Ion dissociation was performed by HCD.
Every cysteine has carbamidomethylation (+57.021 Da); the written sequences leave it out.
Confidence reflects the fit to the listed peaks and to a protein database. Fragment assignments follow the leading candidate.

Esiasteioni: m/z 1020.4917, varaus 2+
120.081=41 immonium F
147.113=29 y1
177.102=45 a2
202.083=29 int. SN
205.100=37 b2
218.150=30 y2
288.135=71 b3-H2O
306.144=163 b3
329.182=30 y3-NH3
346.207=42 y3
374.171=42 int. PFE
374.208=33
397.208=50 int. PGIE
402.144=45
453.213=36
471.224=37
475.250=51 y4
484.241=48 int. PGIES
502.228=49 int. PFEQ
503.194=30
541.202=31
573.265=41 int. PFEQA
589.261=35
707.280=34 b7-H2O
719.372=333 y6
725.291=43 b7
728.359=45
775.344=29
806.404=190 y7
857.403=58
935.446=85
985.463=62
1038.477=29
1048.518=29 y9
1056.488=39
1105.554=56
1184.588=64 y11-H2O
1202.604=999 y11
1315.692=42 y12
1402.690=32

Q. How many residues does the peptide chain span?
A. 19 amino acid residues.

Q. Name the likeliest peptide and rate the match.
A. GFTMSNSIPGIESPFEQAK
ID confidence: almost certain